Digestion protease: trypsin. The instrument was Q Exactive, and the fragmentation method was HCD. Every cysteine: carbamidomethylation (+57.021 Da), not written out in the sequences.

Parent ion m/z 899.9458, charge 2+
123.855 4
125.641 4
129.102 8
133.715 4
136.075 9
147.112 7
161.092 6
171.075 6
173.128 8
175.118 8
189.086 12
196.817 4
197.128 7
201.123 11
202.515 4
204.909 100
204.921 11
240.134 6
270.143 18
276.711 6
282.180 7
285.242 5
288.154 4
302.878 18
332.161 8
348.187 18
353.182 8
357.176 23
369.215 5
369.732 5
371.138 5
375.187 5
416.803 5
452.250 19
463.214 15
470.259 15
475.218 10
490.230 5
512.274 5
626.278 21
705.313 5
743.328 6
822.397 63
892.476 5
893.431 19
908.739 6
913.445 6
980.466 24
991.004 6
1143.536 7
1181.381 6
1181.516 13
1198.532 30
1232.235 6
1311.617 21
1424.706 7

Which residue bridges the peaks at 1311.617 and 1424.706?
Difference 113.089, in line with leucine or isoleucine (L/I) (residue mass 113.084).

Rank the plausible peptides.
STVSLIW[+31.9898]SAPVYDGGSK (probable)

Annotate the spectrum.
{"129.102": "y1-H2O", "136.075": "imm(Y)", "147.112": "y1", "161.092": "a2", "171.075": "b2-H2O", "173.128": "TV-CO internal", "189.086": "b2", "197.128": "PV internal", "201.123": "TV internal", "270.143": "b3-H2O", "288.154": "b3", "332.161": "IW[+31.9898] internal", "348.187": "y4", "357.176": "b4-H2O", "375.187": "b4", "463.214": "y5", "470.259": "b5-H2O", "475.218": "PVYD internal", "490.230": "IW[+31.9898]SA internal", "626.278": "y6", "822.397": "y8", "893.431": "y9", "980.466": "y10", "1181.516": "y11-NH3", "1198.532": "y11", "1311.617": "y12", "1424.706": "y13"}

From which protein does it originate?
Titin (Ttn, A2ASS6), residues 30742 to 30758.

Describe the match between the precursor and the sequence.
The mass error is -0.8 ppm, as the calculated m/z is 899.9465.